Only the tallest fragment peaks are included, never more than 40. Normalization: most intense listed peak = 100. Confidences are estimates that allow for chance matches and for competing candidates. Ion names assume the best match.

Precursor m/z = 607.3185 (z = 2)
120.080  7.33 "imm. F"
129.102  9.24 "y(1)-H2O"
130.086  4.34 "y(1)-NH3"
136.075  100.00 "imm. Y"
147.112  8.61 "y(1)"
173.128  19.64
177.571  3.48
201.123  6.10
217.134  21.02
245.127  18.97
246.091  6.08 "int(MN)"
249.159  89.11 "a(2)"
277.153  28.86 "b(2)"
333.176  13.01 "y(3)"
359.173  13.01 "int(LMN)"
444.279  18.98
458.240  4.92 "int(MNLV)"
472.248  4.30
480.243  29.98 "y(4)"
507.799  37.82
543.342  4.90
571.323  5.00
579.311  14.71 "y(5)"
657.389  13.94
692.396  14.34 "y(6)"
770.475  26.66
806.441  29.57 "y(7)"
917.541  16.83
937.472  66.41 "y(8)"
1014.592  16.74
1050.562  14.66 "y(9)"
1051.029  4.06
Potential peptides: {"YLMNLVFGEK": 0.99}
Precursor mass error: +1.0 ppm | Explained intensity: 68% | Backbone bonds with an ion: 8 of 9 | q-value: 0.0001 | From protein: Clustered mitochondria protein homolog (clu-1, P34466) | Location: 1059-1068 | Protein's organism: Caenorhabditis elegans | Measured neutral mass: 1212.622 Da

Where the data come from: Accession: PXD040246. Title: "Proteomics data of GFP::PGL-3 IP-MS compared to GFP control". Sample species: Caenorhabditis elegans. Experimental condition: material: embryos; treatment: heat stress (26 °C); extract: GFP-Trap immunoprecipitation. Proteolysis was carried out with trypsin. Spectra from Orbitrap Exploris 480, fragmentation method HCD.